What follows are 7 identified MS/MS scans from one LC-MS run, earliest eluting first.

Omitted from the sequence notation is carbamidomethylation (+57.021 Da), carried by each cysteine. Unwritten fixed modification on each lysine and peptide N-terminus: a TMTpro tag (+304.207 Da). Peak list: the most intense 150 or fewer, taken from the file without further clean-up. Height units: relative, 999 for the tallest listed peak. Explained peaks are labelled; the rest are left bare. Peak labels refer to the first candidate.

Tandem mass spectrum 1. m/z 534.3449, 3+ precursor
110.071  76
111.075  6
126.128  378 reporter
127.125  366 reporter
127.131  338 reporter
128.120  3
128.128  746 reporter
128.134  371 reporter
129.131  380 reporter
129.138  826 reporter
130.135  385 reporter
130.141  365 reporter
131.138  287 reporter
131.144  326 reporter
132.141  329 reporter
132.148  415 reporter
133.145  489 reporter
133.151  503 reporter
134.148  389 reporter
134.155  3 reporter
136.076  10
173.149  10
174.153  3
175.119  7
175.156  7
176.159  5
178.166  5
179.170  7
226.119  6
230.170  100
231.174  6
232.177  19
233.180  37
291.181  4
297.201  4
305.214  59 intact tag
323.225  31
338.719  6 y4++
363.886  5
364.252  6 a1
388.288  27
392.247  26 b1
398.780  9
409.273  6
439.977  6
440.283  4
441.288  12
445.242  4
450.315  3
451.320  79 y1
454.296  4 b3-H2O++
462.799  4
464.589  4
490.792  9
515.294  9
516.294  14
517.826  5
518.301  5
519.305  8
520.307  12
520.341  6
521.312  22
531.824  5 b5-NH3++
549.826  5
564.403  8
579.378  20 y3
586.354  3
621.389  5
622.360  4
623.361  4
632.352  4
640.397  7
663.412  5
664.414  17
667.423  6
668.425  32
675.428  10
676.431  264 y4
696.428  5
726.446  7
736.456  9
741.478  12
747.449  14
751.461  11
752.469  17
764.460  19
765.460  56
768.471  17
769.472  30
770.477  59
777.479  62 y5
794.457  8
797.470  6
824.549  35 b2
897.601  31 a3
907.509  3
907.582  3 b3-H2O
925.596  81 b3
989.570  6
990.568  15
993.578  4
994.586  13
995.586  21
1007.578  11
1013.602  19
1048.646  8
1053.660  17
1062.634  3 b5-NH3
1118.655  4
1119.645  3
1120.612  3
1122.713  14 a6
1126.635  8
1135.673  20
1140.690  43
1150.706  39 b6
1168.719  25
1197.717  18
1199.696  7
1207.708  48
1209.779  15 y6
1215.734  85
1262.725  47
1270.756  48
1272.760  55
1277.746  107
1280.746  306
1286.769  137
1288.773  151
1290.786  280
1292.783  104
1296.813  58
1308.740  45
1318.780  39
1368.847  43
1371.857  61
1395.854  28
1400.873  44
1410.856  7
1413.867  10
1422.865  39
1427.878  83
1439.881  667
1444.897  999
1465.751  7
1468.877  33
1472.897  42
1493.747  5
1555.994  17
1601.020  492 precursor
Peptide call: SKTPGAK
Assignment confidence: highly likely
Other candidates: -

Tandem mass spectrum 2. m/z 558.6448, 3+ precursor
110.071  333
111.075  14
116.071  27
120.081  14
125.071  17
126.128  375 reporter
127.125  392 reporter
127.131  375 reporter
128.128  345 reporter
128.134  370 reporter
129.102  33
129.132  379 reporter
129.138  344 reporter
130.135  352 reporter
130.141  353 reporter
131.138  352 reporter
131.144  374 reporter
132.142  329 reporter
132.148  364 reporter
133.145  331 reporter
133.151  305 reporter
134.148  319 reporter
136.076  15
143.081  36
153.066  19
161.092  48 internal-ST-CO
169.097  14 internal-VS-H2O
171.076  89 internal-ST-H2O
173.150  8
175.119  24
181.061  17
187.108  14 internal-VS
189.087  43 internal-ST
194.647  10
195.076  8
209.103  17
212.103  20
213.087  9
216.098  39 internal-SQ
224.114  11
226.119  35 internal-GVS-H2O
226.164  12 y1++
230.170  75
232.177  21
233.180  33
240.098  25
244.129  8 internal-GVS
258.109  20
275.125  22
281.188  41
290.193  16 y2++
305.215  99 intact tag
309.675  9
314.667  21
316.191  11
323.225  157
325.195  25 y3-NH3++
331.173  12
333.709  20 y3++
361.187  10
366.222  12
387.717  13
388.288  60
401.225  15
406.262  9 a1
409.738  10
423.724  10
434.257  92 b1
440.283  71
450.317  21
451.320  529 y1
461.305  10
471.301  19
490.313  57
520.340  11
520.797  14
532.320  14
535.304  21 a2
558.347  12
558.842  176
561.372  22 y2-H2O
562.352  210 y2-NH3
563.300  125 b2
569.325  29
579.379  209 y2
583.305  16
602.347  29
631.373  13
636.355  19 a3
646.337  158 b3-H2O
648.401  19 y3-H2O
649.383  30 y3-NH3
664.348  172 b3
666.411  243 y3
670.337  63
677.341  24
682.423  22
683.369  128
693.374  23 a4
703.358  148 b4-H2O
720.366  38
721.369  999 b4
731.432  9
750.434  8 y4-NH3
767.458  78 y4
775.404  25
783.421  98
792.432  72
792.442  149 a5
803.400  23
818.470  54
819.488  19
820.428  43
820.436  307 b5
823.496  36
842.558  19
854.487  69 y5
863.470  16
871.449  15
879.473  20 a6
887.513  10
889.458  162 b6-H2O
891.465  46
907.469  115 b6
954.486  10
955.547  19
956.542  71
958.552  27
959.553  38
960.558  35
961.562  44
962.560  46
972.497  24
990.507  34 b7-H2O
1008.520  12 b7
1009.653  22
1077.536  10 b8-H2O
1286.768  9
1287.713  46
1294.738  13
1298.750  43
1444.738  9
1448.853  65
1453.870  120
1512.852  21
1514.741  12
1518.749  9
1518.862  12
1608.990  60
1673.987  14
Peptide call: EETGVSTSQK
Assignment confidence: almost certain
Other candidates: -

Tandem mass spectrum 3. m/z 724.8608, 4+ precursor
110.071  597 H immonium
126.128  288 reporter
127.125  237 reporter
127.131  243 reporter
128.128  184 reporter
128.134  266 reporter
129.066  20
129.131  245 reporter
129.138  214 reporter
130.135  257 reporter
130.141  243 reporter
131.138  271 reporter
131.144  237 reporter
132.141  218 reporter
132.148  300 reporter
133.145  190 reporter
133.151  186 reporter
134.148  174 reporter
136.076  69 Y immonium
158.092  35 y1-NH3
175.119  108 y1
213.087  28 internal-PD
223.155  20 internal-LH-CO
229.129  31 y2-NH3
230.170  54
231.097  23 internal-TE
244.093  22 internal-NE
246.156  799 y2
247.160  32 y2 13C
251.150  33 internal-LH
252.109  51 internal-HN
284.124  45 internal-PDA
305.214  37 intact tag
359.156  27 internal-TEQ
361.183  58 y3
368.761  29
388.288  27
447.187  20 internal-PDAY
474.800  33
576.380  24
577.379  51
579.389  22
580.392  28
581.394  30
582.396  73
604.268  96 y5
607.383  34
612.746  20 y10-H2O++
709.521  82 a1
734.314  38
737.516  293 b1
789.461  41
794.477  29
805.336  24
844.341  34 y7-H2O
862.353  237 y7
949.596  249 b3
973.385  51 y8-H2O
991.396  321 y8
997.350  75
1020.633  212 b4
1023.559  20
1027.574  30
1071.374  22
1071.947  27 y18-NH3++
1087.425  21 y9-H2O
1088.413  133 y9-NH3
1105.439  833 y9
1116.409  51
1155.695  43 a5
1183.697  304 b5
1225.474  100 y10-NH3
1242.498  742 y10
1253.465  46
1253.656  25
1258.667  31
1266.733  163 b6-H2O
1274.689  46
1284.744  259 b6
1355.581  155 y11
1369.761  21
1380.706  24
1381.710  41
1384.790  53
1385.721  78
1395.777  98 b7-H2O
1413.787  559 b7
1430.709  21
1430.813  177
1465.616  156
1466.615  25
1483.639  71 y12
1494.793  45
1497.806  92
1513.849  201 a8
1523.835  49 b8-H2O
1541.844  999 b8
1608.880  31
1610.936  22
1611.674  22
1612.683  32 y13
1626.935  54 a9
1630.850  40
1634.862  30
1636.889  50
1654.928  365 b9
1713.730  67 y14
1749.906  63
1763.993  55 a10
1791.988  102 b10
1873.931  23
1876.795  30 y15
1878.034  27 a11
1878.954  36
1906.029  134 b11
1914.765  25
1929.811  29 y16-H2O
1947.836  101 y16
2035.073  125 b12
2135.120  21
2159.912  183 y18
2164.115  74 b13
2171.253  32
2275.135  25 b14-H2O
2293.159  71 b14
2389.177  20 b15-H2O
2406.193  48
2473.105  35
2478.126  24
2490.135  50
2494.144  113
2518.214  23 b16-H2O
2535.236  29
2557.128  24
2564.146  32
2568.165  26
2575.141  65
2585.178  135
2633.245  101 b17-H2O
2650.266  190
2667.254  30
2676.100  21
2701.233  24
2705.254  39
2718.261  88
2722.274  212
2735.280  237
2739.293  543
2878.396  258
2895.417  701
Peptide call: KPDAYTEQLHNEEENEDAR
Assignment confidence: almost certain
Other candidates: -

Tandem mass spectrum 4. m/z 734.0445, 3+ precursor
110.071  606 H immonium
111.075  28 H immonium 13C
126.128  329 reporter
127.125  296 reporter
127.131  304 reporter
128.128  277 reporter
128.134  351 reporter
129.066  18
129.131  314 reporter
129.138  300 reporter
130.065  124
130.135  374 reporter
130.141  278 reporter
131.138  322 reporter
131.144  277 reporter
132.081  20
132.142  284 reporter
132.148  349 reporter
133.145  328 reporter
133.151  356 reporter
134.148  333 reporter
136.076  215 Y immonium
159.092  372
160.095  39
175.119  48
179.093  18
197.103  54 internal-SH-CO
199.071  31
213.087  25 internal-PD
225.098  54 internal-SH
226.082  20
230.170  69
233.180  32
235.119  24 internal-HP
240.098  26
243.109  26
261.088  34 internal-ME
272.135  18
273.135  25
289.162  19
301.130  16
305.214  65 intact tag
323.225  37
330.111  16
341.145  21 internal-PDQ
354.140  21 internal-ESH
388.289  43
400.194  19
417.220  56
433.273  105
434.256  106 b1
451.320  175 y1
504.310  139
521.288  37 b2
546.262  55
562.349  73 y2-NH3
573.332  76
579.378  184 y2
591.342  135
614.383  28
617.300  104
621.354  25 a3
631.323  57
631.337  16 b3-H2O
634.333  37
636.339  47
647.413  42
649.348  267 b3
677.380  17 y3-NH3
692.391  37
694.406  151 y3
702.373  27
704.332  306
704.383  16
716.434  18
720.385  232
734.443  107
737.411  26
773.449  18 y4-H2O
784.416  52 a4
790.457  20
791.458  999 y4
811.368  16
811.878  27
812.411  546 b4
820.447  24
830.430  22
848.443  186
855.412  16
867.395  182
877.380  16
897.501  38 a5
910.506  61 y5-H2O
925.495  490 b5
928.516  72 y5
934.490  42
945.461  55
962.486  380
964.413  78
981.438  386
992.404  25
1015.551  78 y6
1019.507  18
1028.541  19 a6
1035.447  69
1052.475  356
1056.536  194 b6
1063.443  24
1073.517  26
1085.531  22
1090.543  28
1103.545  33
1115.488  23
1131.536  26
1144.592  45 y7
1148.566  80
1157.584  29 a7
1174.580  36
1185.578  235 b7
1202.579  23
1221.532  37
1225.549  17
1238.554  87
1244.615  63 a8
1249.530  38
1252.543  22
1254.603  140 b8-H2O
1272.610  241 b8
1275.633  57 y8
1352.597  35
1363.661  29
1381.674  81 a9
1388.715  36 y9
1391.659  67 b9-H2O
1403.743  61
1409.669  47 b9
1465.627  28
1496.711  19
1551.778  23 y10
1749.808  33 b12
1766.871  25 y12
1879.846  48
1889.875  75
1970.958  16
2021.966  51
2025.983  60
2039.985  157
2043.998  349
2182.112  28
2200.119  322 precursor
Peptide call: ESQYLMESHPDQK
Assignment confidence: almost certain
Other candidates: -

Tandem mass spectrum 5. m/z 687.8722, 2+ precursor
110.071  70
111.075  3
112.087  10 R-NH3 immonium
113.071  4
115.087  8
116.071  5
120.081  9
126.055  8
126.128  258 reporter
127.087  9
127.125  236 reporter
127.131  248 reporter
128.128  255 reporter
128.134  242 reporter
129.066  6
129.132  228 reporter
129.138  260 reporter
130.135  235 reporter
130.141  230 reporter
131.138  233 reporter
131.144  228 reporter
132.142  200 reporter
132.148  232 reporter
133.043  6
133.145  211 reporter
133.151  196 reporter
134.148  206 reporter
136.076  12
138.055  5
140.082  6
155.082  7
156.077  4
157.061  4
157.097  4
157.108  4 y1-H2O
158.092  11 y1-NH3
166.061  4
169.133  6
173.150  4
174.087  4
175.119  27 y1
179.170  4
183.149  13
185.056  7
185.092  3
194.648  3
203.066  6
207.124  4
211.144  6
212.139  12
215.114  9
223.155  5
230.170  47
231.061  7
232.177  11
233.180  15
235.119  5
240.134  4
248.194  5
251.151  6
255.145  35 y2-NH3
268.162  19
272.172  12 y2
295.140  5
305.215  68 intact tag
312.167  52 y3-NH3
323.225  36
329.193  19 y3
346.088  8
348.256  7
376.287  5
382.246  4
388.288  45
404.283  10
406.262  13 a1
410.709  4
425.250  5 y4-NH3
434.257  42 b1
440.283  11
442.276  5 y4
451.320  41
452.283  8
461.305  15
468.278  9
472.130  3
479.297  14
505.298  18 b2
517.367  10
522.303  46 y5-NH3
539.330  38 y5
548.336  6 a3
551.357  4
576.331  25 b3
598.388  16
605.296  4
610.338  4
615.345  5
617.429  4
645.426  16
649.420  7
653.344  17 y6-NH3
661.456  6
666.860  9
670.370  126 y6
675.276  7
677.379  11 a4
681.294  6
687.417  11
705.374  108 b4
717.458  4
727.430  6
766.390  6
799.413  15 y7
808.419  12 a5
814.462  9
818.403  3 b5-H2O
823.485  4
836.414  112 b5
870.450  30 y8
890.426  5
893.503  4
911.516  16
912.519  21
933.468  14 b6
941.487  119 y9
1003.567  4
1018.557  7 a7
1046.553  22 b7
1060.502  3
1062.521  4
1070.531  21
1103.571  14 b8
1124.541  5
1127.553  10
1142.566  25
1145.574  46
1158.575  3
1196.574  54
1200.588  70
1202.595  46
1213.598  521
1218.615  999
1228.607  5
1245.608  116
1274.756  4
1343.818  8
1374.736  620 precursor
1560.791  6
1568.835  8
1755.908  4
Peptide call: EAAEMPLGPR
Assignment confidence: almost certain
Other candidates: -

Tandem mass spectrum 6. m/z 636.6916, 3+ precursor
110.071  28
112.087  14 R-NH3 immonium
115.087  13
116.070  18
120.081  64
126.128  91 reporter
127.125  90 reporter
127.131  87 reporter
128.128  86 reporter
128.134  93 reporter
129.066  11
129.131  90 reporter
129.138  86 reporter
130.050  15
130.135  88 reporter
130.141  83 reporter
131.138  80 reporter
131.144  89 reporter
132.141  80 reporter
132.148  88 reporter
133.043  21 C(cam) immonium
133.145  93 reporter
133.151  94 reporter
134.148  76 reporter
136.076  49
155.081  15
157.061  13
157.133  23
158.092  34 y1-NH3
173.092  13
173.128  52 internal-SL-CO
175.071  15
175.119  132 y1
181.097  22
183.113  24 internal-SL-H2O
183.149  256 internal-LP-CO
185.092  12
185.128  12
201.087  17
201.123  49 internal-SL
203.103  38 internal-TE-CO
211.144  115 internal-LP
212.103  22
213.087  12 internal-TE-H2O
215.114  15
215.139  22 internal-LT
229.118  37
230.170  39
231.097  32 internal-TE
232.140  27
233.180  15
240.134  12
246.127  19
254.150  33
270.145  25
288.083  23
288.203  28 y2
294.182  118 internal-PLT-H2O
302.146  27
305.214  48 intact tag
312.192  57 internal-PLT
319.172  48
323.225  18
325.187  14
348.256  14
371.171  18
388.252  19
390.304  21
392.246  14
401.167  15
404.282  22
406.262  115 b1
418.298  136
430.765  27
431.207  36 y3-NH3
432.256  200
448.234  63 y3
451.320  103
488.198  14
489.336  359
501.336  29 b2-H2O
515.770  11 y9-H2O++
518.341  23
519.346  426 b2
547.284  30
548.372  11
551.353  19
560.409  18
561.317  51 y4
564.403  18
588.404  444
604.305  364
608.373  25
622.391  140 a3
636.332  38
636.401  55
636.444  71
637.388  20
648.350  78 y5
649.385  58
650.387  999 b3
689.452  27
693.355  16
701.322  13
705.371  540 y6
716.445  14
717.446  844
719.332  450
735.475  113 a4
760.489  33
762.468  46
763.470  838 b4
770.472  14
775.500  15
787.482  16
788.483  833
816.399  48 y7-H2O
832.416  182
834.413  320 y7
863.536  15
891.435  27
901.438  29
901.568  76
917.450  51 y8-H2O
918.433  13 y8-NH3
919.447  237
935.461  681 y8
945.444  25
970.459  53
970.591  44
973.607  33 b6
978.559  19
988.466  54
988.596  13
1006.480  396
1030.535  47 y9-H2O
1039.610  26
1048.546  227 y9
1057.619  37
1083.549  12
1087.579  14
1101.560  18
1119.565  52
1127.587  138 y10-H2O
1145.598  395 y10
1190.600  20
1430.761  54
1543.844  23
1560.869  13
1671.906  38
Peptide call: TLMLPLTEGSLCLR
Assignment confidence: almost certain
Other candidates: -

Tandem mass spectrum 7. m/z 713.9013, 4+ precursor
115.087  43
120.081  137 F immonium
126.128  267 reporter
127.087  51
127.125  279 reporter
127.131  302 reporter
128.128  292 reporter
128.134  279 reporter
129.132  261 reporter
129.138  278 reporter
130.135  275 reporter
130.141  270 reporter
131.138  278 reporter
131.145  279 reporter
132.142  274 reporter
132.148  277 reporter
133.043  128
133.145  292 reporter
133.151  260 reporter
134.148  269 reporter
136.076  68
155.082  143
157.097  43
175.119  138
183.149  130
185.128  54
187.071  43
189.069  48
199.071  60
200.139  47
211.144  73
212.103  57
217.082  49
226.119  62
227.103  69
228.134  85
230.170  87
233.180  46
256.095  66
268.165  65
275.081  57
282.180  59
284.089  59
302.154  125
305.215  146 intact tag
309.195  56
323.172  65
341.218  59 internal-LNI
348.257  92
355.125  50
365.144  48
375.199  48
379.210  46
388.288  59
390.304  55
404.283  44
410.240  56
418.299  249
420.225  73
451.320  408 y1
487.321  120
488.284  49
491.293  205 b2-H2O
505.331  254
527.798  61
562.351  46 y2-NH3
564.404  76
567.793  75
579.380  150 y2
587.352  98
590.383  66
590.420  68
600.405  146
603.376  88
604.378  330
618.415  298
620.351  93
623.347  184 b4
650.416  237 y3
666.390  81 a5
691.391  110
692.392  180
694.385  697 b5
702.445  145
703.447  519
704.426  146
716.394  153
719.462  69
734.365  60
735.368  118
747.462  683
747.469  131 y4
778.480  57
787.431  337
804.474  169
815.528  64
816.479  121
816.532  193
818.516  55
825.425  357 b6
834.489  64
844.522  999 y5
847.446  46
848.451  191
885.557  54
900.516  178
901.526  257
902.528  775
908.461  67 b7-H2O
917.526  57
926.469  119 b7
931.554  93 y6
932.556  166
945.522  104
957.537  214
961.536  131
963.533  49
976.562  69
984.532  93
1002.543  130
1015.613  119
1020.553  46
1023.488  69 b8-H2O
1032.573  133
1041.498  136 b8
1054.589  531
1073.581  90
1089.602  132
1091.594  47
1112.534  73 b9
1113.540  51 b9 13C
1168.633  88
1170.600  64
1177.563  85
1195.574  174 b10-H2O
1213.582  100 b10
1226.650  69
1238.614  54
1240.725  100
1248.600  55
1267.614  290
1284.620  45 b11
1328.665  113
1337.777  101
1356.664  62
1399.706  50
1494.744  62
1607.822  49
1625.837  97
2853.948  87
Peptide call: GFGGAMTDATALNILALSPPAQK
Assignment confidence: almost certain
Other candidates: -

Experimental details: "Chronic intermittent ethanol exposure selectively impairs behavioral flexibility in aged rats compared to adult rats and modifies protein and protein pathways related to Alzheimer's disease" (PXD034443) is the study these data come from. Sampled organism(s): Rattus norvegicus. Experimental condition: material: hippocampus; time: young adult (8 weeks old at start); tmt mix: ethanol gavage and water gavage rats; fraction: 16. Proteolysis was carried out with trypsin. The mass spectrometer used for acquisition was Q Exactive HF.